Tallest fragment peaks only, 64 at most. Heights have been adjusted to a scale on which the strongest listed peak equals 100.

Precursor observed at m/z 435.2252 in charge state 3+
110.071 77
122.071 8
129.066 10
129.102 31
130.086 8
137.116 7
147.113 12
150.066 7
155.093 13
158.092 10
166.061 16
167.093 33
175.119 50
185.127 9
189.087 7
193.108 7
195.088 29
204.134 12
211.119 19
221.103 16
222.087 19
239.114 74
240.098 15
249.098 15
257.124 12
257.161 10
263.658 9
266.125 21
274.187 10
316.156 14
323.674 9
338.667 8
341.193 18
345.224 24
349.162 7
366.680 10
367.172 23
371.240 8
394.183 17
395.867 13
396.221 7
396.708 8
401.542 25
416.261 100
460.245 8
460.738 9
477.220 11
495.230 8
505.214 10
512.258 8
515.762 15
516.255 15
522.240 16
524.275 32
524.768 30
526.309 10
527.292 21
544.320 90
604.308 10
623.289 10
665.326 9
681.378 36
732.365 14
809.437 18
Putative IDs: {"THQQQHQAAVR": "99%"}
Elemental formula: C53H86N22O17 | Calculated mass: 1302.6541 Da | Intensity explained: 62% | Bond coverage: 10 of 10 | From protein: Zinc finger protein 574 (ZNF574, Q6ZN55) | Organism: Homo sapiens | Precursor neutral mass: 1302.654 Da
Labelled peaks:
110.071 77 imm H
122.071 8 ?
129.066 10 ?
129.102 31 ?
130.086 8 ?
137.116 7 ?
147.113 12 ?
150.066 7 ?
155.093 13 ?
158.092 10 y1-NH3
166.061 16 ?
167.093 33 ?
175.119 50 y1
185.127 9 ?
189.087 7 ?
193.108 7 ?
195.088 29 ?
204.134 12 ?
211.119 19 a2
221.103 16 b2-H2O
222.087 19 ?
239.114 74 b2
240.098 15 ?
249.098 15 ?
257.124 12 internal QQ
257.161 10 y2-NH3
263.658 9 ?
266.125 21 internal HQ
274.187 10 y2
316.156 14 ?
323.674 9 ?
338.667 8 ?
341.193 18 y6++
345.224 24 y3
349.162 7 b3-H2O
366.680 10 ?
367.172 23 b3
371.240 8 ?
394.183 17 internal HQQ
395.867 13 ?
396.221 7 ?
396.708 8 y7-NH3++
401.542 25 y10+++
416.261 100 y4
460.245 8 ?
460.738 9 y8-NH3++
477.220 11 b4-H2O
495.230 8 b4
505.214 10 ?
512.258 8 ?
515.762 15 ?
516.255 15 ?
522.240 16 internal HQQQ
524.275 32 ?
524.768 30 y9-NH3++
526.309 10 ?
527.292 21 y5-NH3
544.320 90 y5
604.308 10 ?
623.289 10 b5
665.326 9 ?
681.378 36 y6
732.365 14 ?
809.437 18 y7

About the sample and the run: The sample was obtained from Homo sapiens. Experimental condition: clinical group: histologically normal; time: adult; material: B cells; extract: SDS-PAGE gel protein fractionation; method: gel fractionation, LTQ Orbitrap Elite; fraction: 06. The digesting enzyme was trypsin. Fragmentation type: HCD.